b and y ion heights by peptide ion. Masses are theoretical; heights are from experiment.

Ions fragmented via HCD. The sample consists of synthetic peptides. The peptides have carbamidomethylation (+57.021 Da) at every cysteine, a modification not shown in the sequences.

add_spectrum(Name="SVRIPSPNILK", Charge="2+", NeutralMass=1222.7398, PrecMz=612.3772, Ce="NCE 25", ions=[(147.113, 46, "y1"), (260.197, 63, "y2"), (343.209, 8, "b3"), (426.240, 37, "b8++"), (456.293, 10, "b4"), (482.782, 100, "b9++"), (539.324, 25, "b10++"), (640.378, 21, "b6"), (768.461, 24, "y7"), (851.473, 49, "b8"), (964.557, 89, "b9"), (1077.641, 77, "b10")])

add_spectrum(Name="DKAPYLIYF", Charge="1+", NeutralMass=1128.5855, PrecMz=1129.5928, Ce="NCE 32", ions=[(244.129, 13, "b2"), (315.166, 33, "b3"), (329.150, 13, "y2"), (442.234, 8, "y3"), (575.282, 21, "b5"), (688.366, 83, "b6"), (801.451, 100, "b7"), (815.434, 34, "y6"), (964.514, 19, "b8")])

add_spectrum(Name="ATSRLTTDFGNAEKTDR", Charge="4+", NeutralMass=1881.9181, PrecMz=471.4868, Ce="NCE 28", ions=[(173.092, 12, "b2"), (175.119, 7, "y1"), (208.616, 1, "b4++"), (260.148, 2, "y4++"), (265.158, 1, "b5++"), (290.146, 2, "y2"), (315.682, 2, "b6++"), (324.669, 1, "y5++"), (346.505, 2, "y9+++"), (360.188, 4, "y6++"), (384.848, 1, "y10+++"), (391.194, 10, "y3"), (416.225, 4, "b4"), (417.209, 6, "y7++"), (418.530, 1, "y11+++"), (423.719, 1, "b8++"), (445.720, 24, "y8++"), (497.254, 1, "b9++"), (519.254, 42, "y9++"), (529.309, 4, "b5"), (570.952, 100, "y15+++"), (576.768, 29, "y10++"), (582.786, 1, "b11++"), (604.634, 63, "y16+++"), (627.291, 16, "y11++"), (630.357, 6, "b6"), (648.331, 8, "y5"), (677.815, 2, "y12++"), (719.368, 5, "y6"), (731.405, 1, "b7"), (734.357, 1, "y13++"), (833.411, 3, "y7"), (846.432, 3, "b8"), (890.433, 4, "y8"), (993.500, 1, "b9"), (1037.501, 1, "y9")])

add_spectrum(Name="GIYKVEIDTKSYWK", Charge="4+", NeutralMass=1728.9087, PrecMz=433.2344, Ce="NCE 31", ions=[(147.113, 35, "y1"), (171.113, 22, "b2"), (333.192, 28, "y2"), (356.195, 12, "y5++"), (406.719, 100, "y6++"), (462.271, 2, "b4"), (464.232, 15, "y7++"), (466.254, 13, "y11+++"), (466.582, 8, "b12+++"), (496.255, 10, "y3"), (510.274, 1, "b9++"), (520.608, 59, "y12+++"), (520.774, 25, "y8++"), (561.340, 3, "b5"), (583.287, 63, "y4"), (585.295, 32, "y9++"), (634.830, 66, "y10++"), (690.382, 12, "b6"), (698.877, 27, "y11++"), (699.369, 17, "b12++"), (711.382, 12, "y5"), (812.430, 13, "y6"), (927.457, 24, "y7"), (1040.541, 16, "y8"), (1169.584, 8, "y9")])

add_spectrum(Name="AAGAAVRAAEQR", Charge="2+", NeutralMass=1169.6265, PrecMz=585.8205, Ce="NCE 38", ions=[(143.081, 22, "b2"), (175.119, 46, "y1"), (200.103, 47, "b3"), (271.140, 26, "b4"), (299.177, 3, "b7++"), (303.178, 100, "y2"), (334.696, 1, "b8++"), (342.177, 14, "b5"), (365.701, 2, "y6++"), (370.214, 4, "b9++"), (415.236, 2, "y7++"), (432.220, 3, "y3"), (434.735, 1, "b10++"), (441.246, 3, "b6"), (450.754, 3, "y8++"), (498.765, 1, "b11++"), (503.257, 7, "y4"), (514.783, 5, "y10++"), (550.302, 3, "y11++"), (574.294, 19, "y5"), (597.347, 7, "b7"), (668.384, 2, "b8"), (730.395, 1, "y6"), (739.421, 3, "b9"), (829.464, 1, "y7"), (868.464, 27, "b10"), (900.501, 1, "y8"), (996.522, 6, "b11"), (1028.560, 1, "y10")])